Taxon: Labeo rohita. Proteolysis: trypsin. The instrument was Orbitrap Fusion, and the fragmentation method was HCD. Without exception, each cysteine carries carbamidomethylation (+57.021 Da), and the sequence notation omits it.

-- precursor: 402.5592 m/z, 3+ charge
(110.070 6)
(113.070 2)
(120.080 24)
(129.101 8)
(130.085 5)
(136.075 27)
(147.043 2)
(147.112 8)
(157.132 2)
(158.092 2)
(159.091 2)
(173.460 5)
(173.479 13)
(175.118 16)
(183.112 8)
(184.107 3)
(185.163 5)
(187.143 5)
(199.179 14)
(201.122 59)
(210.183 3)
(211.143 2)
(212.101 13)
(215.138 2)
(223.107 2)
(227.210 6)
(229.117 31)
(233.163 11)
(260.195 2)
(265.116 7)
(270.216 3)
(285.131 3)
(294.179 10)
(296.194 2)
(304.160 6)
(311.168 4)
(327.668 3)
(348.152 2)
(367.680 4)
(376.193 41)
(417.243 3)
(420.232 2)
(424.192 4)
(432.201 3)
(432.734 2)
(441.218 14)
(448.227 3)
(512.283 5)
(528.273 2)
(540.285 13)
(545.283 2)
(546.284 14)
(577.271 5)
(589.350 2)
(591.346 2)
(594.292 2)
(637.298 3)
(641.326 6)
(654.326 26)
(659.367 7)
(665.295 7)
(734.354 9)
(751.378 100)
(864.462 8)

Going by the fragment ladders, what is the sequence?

The precursor, m/z 402.5592 with charge state 3+, has neutral mass 1204.656 Da.

y ions in order from the C-terminus, measured from water plus a proton (19.018):
y1 175.118: +156.100 = R
y2 304.160: +129.042 = E
y3 441.218: +137.058 = H
y4 540.285: +99.067 = V
y5 654.326: +114.041 = N
y6 751.378: +97.052 = P
y7 864.462: +113.084 = L/I
From the last y ion to the intact peptide (MH+): 341.20 = an unread stretch

Partial sequence: {341.20}LPNVHER. Any L could be I.

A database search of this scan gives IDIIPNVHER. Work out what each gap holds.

341.20: IDI, 341.195 by calculation
Its calculated mass is 1204.656 Da, and the precursor gives 1204.656.

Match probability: 99%
Ions assigned: 175.12 y1, 304.16 y2, 441.22 y3, 540.29 y4, 654.33 y5, 327.67 y5^2+, 751.38 y6, 376.19 y6^2+, 864.46 y7, 432.73 y7^2+, 229.12 b2, 158.09 y1-NH3, 424.19 y3-NH3, 637.30 y5-NH3, 734.35 y6-NH3, 367.68 y6-NH3^2+, 201.12 a2, 184.11 int PN-CO, 211.14 int IP, 212.10 int PN, 311.17 int PNV, 448.23 int PNVH, 577.27 int PNVHE, 110.07 imm H